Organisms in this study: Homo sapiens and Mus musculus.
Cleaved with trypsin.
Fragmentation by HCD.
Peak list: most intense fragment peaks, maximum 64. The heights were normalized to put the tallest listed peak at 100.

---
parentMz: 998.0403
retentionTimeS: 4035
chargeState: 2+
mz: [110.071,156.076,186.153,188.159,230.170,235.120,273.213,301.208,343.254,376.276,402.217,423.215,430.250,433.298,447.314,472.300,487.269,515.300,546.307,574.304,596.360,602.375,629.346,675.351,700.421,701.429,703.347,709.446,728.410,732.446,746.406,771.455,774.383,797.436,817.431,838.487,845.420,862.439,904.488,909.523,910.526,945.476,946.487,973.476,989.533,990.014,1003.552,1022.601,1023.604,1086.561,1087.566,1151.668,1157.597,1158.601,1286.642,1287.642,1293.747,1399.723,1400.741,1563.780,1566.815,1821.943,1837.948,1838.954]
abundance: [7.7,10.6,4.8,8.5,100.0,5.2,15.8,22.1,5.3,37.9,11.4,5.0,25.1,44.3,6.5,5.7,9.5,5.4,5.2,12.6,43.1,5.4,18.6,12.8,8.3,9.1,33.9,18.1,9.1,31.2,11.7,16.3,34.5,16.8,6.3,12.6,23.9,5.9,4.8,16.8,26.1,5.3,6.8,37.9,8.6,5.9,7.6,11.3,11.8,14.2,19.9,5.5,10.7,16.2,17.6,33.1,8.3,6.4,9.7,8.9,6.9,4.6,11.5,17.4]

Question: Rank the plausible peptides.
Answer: (tmt)-AEGSEAAQLAEIYGK(tmt)
Reliability: firm, 99%

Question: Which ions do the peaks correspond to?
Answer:
- 230.170: tag ion
- 273.213: a1
- 301.208: b1
- 376.276: y1
- 430.250: b2
- 433.298: y2
- 487.269: b3
- 546.307: a4
- 574.304: b4
- 596.360: y3
- 675.351: a5
- 703.347: b5
- 709.446: y4
- 746.406: y12-NH3^2+
- 774.383: b6
- 817.431: a7
- 838.487: y5
- 845.420: b7
- 909.523: y6
- 973.476: b8
- 989.533: parent-NH3^2+
- 1022.601: y7
- 1023.604: y7 isotope
- 1086.561: b9
- 1157.597: b10
- 1286.642: b11
- 1399.723: b12